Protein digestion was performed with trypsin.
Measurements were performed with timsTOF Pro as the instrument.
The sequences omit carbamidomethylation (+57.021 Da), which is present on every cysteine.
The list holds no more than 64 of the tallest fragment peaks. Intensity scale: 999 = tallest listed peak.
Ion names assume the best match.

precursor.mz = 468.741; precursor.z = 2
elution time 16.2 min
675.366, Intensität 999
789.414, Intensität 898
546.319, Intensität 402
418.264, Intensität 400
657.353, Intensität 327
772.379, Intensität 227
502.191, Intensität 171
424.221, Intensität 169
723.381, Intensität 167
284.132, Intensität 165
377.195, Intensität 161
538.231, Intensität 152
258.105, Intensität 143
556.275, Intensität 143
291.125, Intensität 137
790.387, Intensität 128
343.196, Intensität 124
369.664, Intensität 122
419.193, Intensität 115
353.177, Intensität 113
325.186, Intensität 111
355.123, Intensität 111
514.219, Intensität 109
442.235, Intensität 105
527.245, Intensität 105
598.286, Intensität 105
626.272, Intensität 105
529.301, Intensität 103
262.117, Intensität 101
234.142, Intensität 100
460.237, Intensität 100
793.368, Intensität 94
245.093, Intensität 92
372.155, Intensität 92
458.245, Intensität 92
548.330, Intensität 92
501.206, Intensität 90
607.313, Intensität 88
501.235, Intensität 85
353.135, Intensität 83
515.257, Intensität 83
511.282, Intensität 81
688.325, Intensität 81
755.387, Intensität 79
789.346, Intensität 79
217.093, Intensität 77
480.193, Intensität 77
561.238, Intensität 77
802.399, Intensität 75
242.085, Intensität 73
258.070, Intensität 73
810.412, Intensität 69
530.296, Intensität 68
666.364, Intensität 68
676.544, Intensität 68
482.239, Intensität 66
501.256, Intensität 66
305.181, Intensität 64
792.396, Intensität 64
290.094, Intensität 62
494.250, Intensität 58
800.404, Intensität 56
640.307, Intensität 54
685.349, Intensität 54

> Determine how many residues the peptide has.
A total of 8 residues.

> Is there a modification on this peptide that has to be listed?
The answer is no.

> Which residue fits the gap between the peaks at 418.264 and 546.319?
A gap of 128.055 fits glutamine (Q), residue mass 128.059.

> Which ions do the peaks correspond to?
y2: 234.142
y3: 305.181
y4: 418.264
y5: 546.319
y6: 675.366
y7: 789.414
b2: 262.117
b7: 790.387
y5-17: 529.301
y6-18: 657.353
y7-17: 772.379
b2-17: 245.093
b4-18: 501.206
b4-17: 502.191
p-17(2+): 460.237
EQ internal: 258.105

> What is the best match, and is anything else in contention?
{"FNEQIASK": "99%"}